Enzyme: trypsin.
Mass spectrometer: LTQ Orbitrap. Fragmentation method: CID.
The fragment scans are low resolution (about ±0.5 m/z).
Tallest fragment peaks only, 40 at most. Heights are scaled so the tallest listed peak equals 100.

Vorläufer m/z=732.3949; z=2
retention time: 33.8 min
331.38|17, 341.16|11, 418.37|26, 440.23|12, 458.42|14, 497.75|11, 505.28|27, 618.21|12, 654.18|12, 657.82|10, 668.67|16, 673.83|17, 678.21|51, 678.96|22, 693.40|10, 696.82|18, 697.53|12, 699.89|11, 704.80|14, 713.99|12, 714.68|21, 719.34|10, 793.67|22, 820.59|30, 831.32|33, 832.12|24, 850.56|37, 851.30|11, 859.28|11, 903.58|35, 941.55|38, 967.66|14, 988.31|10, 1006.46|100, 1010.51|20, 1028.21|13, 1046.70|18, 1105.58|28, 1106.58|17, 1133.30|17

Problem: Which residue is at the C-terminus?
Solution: The residue is lysine (K).

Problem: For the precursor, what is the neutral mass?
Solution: 1462.775 Da, calculated as (m/z − 1.00728) × 2.

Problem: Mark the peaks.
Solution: y9+ = 1006.46, b9-H2O+ = 941.55, y8+ = 820.59, y10+ = 1105.58, y5+ = 505.28, y4+ = 418.37, b10+ = 1046.70, y10+ M+1 = 1106.58, y3+ = 331.38, b5+ = 458.42, b5-H2O+ = 440.23, b4-H2O+ = 341.16, y7+ = 719.34

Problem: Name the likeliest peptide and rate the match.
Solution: TSGLVWTITSSPSK
Reliability: firm
Alternative assignments: none found

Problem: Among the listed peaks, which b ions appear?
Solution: b5 and b10.

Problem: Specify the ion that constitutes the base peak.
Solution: m/z 1006.46 is due to y9+, that is, the last 9 residues (WTITSSPSK), charge 1+.

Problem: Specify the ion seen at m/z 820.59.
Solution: m/z 820.59 is y8+: the last 8 residues (TITSSPSK), charge 1+.

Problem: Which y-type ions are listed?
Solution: y3, y4, y5, y7, y8, y9 and y10.